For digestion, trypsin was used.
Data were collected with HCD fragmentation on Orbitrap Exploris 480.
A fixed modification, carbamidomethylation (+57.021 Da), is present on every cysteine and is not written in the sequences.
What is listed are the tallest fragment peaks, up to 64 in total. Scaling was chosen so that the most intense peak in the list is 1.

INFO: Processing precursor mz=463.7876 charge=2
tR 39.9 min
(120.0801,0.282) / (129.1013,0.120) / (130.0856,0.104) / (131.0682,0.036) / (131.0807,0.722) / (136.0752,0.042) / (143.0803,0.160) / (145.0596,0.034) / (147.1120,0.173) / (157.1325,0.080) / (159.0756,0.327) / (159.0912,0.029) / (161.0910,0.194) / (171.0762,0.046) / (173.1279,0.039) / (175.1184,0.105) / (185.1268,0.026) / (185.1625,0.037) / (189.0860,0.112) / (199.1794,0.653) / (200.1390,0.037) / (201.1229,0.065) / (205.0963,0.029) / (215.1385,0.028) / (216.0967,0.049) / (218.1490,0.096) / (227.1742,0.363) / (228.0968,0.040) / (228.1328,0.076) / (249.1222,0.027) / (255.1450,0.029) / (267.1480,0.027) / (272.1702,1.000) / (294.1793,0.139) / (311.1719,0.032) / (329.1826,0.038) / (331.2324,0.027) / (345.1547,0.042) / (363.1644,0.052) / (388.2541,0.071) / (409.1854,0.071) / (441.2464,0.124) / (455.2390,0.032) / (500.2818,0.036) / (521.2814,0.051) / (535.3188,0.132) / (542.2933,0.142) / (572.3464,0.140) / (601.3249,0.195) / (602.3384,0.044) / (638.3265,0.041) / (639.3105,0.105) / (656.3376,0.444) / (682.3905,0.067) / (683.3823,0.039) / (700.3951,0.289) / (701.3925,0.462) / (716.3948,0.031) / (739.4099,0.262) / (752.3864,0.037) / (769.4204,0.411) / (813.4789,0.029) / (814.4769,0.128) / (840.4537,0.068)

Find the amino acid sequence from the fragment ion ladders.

A precursor at m/z 463.7876 with charge 2+ means a neutral mass of 925.561 Da.

Series: y; read from: C-terminus; start: water plus a proton (19.018):
y1 175.1184: +156.1006 = R
y2 272.1702: +97.0518 = P
y4 500.2818: +228.1116 = maybe D + L/I, or E + V, or M + P; order not shown
y5 601.3249: +101.0431 = T
y6 700.3951: +99.0702 = V
y7 813.4789: +113.0838 = L/I
Delta (MH+ - last y): 113.09 = L/I

The steps fix LLVT[228.1116 Da]PR, where a mass stands for residues that they leave open. L is written for L/I.

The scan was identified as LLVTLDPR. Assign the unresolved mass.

228.1116 Da is LD, whose residues add up to 228.111.
The whole peptide comes to 925.560 Da, against 925.561 measured.

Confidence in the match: 0.99
Peak labels:
* 175.12 = y1
* 199.18 = a2
* 227.17 = b2
* 255.15 = y2-NH3
* 272.17 = y2
* 500.28 = y4
* 601.32 = y5
* 682.39 = y6-H2O
* 700.40 = y6
* 813.48 = y7